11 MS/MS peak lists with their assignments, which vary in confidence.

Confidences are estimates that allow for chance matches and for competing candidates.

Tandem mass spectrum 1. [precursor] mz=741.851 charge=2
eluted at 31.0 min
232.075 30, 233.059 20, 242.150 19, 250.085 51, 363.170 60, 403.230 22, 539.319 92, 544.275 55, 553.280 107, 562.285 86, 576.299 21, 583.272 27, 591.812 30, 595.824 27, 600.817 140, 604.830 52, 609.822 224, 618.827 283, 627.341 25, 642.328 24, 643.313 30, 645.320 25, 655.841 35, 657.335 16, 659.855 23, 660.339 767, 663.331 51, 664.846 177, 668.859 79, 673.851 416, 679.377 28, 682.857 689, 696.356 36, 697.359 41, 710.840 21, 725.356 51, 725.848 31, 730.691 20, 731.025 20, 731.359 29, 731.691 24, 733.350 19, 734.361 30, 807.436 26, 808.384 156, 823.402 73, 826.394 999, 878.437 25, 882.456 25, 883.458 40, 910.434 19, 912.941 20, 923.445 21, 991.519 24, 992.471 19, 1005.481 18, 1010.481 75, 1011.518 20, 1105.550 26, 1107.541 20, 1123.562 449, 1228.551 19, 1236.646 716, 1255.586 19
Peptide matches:
1. DLDEQSVITDGYK - uncertain, 40%
Observed mass: 1481.687 Da
Annotated peaks: y5 (583.27) | y6 (696.36) | y8 (882.46) | parent-NH3++ (733.35)

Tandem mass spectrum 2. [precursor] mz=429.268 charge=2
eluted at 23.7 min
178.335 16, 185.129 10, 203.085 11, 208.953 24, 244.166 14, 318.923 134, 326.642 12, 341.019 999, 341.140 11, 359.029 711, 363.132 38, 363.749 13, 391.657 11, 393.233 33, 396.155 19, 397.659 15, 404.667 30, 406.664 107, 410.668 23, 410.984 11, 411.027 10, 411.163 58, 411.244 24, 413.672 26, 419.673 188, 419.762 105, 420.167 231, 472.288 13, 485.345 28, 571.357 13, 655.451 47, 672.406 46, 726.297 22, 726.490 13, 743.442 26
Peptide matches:
1. MAGLLKPK - favoured, 70%
Observed mass: 856.521 Da
Annotated peaks: y2 (244.17) | y4 (485.35) | y6 (655.45) | y7 (726.49) | y7++ (363.75) | b2 (203.09)

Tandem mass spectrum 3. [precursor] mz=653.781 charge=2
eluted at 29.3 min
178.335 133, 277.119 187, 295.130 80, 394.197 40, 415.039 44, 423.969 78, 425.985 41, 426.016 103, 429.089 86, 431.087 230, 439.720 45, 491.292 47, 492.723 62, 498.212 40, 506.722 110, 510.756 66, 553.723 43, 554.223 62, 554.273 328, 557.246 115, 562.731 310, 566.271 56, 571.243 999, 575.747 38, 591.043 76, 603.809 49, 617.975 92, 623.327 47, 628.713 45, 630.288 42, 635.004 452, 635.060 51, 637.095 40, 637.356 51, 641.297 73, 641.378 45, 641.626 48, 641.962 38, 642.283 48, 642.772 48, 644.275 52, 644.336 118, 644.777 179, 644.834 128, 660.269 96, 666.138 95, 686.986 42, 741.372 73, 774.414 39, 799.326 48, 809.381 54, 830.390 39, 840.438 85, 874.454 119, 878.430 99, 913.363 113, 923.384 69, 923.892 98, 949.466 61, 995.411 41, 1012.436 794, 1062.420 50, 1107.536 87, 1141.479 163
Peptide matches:
1. MIDHGMNNVEF - secure, 99%
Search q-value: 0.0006
Observed mass: 1305.547 Da
Peptide ends: one end was not made by the enzyme
Annotated peaks: y2 (295.13) | y3 (394.20) | b7 (799.33) | b8 (913.36) | b9 (1012.44) | b9++ (506.72) | b10 (1141.48) | b10++ (571.24) | y2-H2O (277.12) | b9-NH3 (995.41) | b9-NH3++ (498.21) | b10-NH3++ (562.73) | parent-H2O++ (644.78)

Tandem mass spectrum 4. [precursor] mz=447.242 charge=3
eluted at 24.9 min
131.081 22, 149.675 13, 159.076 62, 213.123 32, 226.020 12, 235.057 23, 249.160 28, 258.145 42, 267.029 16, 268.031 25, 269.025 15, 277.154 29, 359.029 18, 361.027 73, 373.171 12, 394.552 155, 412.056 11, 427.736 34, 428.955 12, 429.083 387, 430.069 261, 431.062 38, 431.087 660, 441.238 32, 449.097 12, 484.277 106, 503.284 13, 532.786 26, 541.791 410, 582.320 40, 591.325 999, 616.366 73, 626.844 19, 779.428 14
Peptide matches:
1. SAVDLPIHLHTH - probable, 85%
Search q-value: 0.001
Species: Staphylococcus aureus
Observed mass: 1338.704 Da
Peptide ends: one end was not made by the enzyme
Annotated peaks: y7++ (427.74) | y8++ (484.28) | y9++ (541.79) | y10++ (591.33) | y10+++ (394.55) | y11++ (626.84) | b2 (159.08) | b3 (258.15) | b4 (373.17) | y9-H2O++ (532.79) | y10-H2O++ (582.32) | a2 (131.08) | parent-H2O+++ (441.24)

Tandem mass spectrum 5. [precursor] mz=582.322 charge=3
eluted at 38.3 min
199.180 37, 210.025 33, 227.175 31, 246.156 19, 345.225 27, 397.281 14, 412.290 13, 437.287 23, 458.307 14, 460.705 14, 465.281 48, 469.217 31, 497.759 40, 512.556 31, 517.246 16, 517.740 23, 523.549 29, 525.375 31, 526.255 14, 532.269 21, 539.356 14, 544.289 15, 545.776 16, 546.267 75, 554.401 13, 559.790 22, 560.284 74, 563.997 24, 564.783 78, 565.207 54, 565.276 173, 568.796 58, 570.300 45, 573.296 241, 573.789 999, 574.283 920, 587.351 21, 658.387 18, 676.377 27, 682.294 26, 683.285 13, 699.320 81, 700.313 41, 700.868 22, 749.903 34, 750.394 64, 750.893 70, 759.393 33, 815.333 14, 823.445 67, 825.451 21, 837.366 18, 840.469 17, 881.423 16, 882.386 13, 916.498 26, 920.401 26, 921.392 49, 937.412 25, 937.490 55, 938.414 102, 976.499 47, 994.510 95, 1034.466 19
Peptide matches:
1. IIVASDSIGETAELVAR selected as M+1 - probable, 85%
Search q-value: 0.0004
Observed mass: 1743.944 Da (M+1 peak)
Annotated peaks: y2 (246.16) | y3 (345.23) | y4 (458.31) | y5 (587.35) | y6 (658.39) | y15++ (759.39) | y16+++ (544.29) | b2 (227.18) | b4 (397.28) | y15-H2O++ (750.39) | a2 (199.18) | y15-H2O++ isotope (750.89)

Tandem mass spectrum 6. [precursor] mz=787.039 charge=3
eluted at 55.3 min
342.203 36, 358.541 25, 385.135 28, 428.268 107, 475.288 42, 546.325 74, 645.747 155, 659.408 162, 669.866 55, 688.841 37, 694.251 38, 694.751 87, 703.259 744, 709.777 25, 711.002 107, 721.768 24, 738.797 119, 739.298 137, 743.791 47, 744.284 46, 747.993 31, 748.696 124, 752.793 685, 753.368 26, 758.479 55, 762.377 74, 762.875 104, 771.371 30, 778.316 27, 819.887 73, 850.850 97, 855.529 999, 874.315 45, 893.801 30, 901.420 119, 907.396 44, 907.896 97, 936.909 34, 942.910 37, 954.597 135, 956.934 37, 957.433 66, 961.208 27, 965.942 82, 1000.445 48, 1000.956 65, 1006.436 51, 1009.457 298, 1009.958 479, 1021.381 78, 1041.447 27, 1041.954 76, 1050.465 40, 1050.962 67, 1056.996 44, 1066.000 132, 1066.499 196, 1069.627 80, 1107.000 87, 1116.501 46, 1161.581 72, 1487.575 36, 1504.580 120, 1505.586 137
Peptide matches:
1. DLLSEYDFPGDDVPVIAGSALK, carrying a calcium ion in place of two protons (+37.947 Da) at an undetermined site - probable, 90%
Species: Staphylococcus aureus
Observed mass: 2358.095 Da
Annotated peaks: y5 (475.29) | y6 (546.33) | y7 (659.41) | y8 (758.48) | y9 (855.53) | y9++ (428.27) | y10 (954.60) | y11 (1069.63) | y14++ (669.87) | y16++ (819.89) | y17++ (901.42) | y18++ (965.94) | y19++ (1009.46) | y20++ (1066.00) | y20+++ (711.00) | y21+++ (748.70) | b3 (342.20) | b7 (874.32) | b8 (1021.38) | b13 (1504.58) | y18-H2O++ (956.93) | y18-NH3++ (957.43) | y19-H2O++ (1000.45) | y20-H2O++ (1057.00) | internal-PGDD (385.14) | y19++ isotope (1009.96) | y20++ isotope (1066.50) | b13 isotope (1505.59)

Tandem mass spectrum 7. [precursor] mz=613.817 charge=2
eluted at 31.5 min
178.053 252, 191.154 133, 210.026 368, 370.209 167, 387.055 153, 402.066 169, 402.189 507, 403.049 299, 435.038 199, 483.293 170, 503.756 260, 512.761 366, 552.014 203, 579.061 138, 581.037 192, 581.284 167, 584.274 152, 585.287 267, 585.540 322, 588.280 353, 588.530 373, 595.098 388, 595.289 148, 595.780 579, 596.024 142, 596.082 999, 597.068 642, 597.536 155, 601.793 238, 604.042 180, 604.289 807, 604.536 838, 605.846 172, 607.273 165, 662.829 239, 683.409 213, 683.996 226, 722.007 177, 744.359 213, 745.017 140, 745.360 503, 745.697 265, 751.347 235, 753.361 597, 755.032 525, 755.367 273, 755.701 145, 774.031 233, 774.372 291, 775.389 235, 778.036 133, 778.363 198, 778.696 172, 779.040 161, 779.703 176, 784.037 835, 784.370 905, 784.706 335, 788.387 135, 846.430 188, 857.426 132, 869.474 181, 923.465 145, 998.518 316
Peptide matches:
1. VEEGESLLTIH - favoured, 75%
Observed mass: 1225.619 Da
Annotated peaks: y3 (370.21) | y4 (483.29) | y6 (683.41) | y8 (869.47) | y9 (998.52) | b8 (857.43)

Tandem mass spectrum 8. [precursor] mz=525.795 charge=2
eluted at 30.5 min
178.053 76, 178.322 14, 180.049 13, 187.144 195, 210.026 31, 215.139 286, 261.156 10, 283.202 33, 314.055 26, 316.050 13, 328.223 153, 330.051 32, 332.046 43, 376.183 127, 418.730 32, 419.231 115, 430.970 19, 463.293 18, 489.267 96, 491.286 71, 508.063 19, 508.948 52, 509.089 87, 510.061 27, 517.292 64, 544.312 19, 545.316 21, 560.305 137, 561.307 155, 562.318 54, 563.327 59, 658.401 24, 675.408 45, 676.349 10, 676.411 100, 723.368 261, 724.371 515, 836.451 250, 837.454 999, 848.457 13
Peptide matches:
1. TLLYAIN[+0.9840]GGK - secure, 99%
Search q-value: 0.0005
Species: Staphylococcus aureus
Observed mass: 1049.575 Da
Annotated peaks: y3 (261.16) | y4 (376.18) | y5 (489.27) | y6 (560.31) | y7 (723.37) | y8 (836.45) | y8++ (418.73) | b2 (215.14) | b3 (328.22) | b4 (491.29) | b5 (562.32) | b6 (675.41) | b5-H2O (544.31) | a2 (187.14) | a4 (463.29)

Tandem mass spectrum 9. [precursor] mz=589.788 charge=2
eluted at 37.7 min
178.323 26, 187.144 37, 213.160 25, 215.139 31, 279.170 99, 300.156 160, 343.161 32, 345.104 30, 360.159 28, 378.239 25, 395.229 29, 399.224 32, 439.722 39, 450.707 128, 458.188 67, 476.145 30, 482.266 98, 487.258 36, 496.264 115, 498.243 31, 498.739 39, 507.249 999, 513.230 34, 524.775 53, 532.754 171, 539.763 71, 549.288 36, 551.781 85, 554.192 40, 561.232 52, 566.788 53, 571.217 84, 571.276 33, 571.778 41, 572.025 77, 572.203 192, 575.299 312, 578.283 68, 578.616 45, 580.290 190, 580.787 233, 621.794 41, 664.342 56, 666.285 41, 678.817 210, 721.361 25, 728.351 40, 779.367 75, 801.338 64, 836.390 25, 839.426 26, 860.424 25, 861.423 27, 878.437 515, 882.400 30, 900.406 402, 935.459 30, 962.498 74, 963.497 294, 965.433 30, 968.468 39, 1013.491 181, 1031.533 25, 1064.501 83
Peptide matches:
1. QVSEDGGQVLF - uncertain, 60%
Observed mass: 1177.561 Da
Annotated peaks: y2 (279.17) | y3 (378.24) | b8 (801.34) | b9 (900.41) | b10 (1013.49) | b9-H2O (882.40) | parent-H2O++ (580.79)

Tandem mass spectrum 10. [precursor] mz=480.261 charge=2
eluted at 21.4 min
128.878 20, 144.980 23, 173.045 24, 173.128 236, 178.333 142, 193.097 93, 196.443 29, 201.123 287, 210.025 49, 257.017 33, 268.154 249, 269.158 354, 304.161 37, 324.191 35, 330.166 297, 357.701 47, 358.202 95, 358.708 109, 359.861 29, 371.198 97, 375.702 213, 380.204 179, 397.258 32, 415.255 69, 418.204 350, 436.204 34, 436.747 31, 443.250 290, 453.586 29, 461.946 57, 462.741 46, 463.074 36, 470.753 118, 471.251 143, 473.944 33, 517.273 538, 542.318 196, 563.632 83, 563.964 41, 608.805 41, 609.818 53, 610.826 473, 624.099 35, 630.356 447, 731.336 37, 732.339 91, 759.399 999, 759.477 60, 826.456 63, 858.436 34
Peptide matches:
1. SLEIVNER - secure, 99%
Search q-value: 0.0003
Observed mass: 958.507 Da
Peptide ends: one end was not made by the enzyme
Annotated peaks: y2 (304.16) | y3 (418.20) | y4 (517.27) | y5 (630.36) | y6 (759.40) | y6++ (380.20) | y7++ (436.75) | b2 (201.12) | b3 (330.17) | b4 (443.25) | b5 (542.32) | y6-H2O++ (371.20) | a2 (173.13) | a4 (415.26)

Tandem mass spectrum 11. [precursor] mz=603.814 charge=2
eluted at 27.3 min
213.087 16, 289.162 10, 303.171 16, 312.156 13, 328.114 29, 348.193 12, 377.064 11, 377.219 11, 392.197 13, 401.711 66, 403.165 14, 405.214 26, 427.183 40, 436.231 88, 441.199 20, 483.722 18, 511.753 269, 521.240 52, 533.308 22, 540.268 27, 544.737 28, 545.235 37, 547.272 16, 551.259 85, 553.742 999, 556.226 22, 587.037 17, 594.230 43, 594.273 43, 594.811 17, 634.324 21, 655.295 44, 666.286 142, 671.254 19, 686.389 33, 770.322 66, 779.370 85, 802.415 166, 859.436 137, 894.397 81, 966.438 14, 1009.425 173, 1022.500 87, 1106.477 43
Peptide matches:
1. LAYGPAIENMK - secure, 99%
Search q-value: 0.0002
Observed mass: 1205.613 Da
Peptide ends: one end was not made by the enzyme
Annotated peaks: y3 (392.20) | y4 (521.24) | y5 (634.32) | y7 (802.42) | y7++ (401.71) | y8 (859.44) | y9 (1022.50) | y9++ (511.75) | y10++ (547.27) | b3 (348.19) | b4 (405.21) | b7 (686.39) | a4 (377.22) | parent-H2O++ (594.81)

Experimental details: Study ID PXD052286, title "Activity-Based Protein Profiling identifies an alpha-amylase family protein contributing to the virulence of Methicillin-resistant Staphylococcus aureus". Derived from Staphylococcus aureus. Live cells labelled with biotinylated probes (2 µM) or DMSO, lysed in RIPA, streptavidin enrichment, on-bead trypsin digestion, C18 cleanup; nanoLC C18 60 min gradient, Orbitrap Exploris 480 DDA Top20; Proteome Discoverer 2.5. The sample: strain: USA300 JE2; material: cells; medium: tryptic soy agar with 100 mM MgCl2; time: 24 h growth; extract: streptavidin enrichment of probe-labelled proteins. The enzyme used for digestion was trypsin. MS/MS fragmentation: CID.